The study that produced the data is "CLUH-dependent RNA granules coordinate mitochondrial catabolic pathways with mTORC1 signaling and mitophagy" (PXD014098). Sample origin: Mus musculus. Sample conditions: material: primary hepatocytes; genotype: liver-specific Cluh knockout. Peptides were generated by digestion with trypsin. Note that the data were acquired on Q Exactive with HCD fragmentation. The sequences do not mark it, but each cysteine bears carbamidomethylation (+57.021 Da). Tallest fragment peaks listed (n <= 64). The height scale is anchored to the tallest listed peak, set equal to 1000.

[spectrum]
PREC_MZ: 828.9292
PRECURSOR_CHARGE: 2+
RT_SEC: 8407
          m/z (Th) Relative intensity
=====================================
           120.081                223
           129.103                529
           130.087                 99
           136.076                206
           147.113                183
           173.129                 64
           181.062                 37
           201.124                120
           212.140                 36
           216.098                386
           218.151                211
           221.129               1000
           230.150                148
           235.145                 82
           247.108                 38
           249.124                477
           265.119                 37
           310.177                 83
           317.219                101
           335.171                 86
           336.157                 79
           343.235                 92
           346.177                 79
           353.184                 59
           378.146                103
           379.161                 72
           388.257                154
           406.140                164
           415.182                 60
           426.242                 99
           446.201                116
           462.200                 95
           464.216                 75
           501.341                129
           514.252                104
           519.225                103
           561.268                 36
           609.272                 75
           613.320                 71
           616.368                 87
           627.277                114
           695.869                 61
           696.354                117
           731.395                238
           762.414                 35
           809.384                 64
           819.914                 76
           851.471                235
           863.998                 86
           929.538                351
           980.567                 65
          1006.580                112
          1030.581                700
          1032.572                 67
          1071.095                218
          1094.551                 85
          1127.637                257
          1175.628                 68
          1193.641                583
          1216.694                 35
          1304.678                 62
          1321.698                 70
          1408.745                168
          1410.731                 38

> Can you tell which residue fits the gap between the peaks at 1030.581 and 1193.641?
The spacing of 163.060 matches tyrosine (Y), whose residue mass is 163.063.

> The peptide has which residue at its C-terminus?
K, that is, lysine.

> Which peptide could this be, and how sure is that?
#1 TFSQYTVVDDIAVAK 0.99

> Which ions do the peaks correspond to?
147.113 [y1 +K]; 218.151 [y2 +A]; 317.219 [y3 +V]; 388.257 [y4 +A]; 501.341 [y5 +I]; 616.368 [y6 +D]; 731.395 [y7 +D]; 929.538 [y9 +VV]; 1030.581 [y10 +T]; 1193.641 [y11 +Y]; 1321.698 [y12 +Q]; 1408.745 [y13 +S]; 249.124 [b2 +TF]; 336.157 [b3 +S]; 464.216 [b4 +Q]; 627.277 [b5 +Y]; 129.103 [y1-H2O]; 130.087 [y1-NH3]; 201.124 [y2-NH3]; 1175.628 [y11-H2O]; 1304.678 [y12-NH3]; 695.869 [y13-H2O²⁺]; 696.354 [y13-NH3²⁺]; 446.201 [b4-H2O]; 609.272 [b5-H2O]; 809.384 [b7-H2O]; 221.129 [a2]; 216.098 [internal SQ]; 247.108 [internal YT-H2O]; 265.119 [internal YT]; 379.161 [internal SQY]; 415.182 [internal DDIA]; 120.081 [imm. F]; 136.076 [imm. Y]

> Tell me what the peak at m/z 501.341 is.
m/z 501.341, ion y5, the last 5 residues (IAVAK), charge 1+.

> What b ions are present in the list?
b2, b3, b4 and b5.